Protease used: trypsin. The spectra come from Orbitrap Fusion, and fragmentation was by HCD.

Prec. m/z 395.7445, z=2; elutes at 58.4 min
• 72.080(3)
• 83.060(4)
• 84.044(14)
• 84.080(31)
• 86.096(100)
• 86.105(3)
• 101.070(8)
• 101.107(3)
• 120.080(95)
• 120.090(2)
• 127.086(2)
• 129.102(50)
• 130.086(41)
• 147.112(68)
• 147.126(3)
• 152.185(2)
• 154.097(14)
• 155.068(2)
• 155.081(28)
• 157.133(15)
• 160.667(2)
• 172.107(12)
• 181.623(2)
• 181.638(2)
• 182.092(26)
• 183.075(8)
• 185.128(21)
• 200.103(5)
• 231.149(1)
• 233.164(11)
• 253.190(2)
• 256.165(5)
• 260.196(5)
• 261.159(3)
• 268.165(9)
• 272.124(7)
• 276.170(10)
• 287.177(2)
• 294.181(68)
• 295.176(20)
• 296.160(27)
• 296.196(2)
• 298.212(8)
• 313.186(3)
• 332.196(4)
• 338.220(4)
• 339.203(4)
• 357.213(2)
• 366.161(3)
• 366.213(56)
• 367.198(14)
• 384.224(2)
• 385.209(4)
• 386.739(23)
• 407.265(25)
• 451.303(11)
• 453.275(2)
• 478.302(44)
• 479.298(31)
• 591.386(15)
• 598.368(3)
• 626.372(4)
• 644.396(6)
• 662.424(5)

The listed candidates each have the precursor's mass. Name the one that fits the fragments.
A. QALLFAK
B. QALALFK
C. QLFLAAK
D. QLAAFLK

Answer: B (QALALFK).

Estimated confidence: 99%
Peak labels:
mz,ion
86.096,imm L/I
120.080,imm F
294.181,y2
147.112,y1
366.213,b4-H2O
129.102,y1-H2O
478.302,y4
130.086,y1-NH3
84.080,imm K-NH3
479.298,b5-H2O
296.160,b3-NH3
182.092,b2-H2O
407.265,y3
386.739,p-H2O²⁺
185.128,internal AL
295.176,b3-H2O
157.133,internal AL-CO
591.386,y5
367.198,b4-NH3
84.044,imm Q-NH3
172.107,a2
233.164,internal LF-CO
276.170,y2-H2O
101.070,a1
298.212,internal LAL
183.075,b2-NH3
662.424,y6
256.165,internal ALA
200.103,b2
332.196,internal ALF
261.159,internal LF
313.186,b3
101.107,imm K
384.224,b4
296.196,y5²⁺